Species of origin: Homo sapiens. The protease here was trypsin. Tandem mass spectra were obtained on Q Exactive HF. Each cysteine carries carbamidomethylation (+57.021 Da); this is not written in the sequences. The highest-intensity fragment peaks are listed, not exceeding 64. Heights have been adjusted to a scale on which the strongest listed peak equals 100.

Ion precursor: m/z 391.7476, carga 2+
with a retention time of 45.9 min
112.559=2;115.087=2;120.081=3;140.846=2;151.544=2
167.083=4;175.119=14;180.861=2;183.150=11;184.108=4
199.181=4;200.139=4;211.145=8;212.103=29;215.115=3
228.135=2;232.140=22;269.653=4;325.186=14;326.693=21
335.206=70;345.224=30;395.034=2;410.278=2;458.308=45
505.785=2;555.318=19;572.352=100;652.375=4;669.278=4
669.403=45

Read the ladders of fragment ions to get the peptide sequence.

A neutral mass of 781.481 Da follows from the precursor at m/z 391.7476 with charge 2+.

y ladder from the C-terminus, baseline water + proton = 19.018:
y1 175.119: +156.101 = R
y2 232.140: +57.021 = G
y3 345.224: +113.084 = L/I
y4 458.308: +113.084 = L/I
y5 572.352: +114.044 = N
y6 669.403: +97.051 = P
The gap from the last y ion to the whole peptide (MH+) is 113.08, which corresponds to L/I

Stepping through the b ions from the N-terminus, beginning from a proton (1.007):
b2 211.145: +210.138 = a gap (could be L/I + P, in either order)
b3 325.186: +114.041 = N

LPNLLGR is the matched peptide, and its calculated mass is 781.481 Da. The masses do not tell L from I, so that choice is not read from the ladders.

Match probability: 99%
Assignments: 175.12 y1; 183.15 a2; 184.11 int(PN-CO); 200.14 int(NL-CO); 211.15 b2; 212.10 int(PN); 215.12 y2-NH3; 228.14 int(NL); 232.14 y2; 325.19 b3; 326.69 y6-NH3^2; 335.21 y6^2; 345.22 y3; 458.31 y4; 572.35 y5; 652.38 y6-NH3; 669.40 y6